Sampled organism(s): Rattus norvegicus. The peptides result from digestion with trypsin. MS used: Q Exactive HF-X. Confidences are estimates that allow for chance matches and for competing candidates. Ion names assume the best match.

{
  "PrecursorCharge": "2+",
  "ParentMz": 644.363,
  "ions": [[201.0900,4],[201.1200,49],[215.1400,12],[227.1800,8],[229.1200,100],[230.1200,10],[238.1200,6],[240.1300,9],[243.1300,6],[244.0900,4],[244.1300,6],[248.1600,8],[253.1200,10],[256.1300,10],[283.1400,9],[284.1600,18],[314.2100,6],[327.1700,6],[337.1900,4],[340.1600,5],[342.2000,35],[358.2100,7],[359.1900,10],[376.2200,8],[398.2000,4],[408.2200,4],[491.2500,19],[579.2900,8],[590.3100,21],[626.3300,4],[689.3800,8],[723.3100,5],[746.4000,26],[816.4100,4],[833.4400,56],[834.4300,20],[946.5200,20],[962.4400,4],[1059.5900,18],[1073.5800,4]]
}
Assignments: 229.1200 -> b2 | 833.4400 -> y8 | 201.1200 -> a2 | 342.2000 -> b3 | 746.4000 -> y7 | 590.3100 -> y5 | 946.5200 -> y9 | 491.2500 -> y4 | 1059.5900 -> y10 | 359.1900 -> y3-17 | 376.2200 -> y3 | 248.1600 -> y2 | 689.3800 -> y6 | 358.2100 -> y3-18 | 314.2100 -> a3 | 244.1300 -> internal-SGV | 408.2200 -> y8-18^2 | 244.0900 -> internal-DQ | 816.4100 -> y8-17
Peptide call: VELLSGVVDQTK (very strong)
Modified residues: none; Intensity explained: 71%; Cleavages seen: 9 of 11; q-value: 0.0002; Precursor neutral mass: 1286.711 Da; Peptide ends: one end was not made by the enzyme; Order not fixed by the main ion series: V1-E2, T11-K12